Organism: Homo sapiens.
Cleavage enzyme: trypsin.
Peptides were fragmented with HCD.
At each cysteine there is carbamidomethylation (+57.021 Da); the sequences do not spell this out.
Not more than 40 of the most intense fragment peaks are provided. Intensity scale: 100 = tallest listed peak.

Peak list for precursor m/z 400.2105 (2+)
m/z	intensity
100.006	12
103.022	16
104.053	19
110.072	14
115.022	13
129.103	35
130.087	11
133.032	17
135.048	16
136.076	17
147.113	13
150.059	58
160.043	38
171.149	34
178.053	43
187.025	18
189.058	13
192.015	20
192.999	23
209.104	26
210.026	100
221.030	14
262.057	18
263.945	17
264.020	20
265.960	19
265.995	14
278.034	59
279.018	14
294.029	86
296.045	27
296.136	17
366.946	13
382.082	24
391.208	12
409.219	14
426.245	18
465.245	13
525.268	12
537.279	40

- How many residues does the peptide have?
  Length: 7 residues.

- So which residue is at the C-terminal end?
  Methionine (M).

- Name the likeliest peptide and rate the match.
  AHSIQIM
Conf.: 0.95
Also possible: nothing close

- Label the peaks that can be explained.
  104.053	immonium M
110.072	immonium H
150.059	y1
209.104	b2
296.136	b3
409.219	b4
537.279	b5

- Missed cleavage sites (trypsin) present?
  Missed cleavages: none.

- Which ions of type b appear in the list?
  b2, b3, b4 and b5.

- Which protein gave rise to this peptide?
  Large ribosomal subunit protein eL20 (RPL18A, Q02543), residues 121 to 127.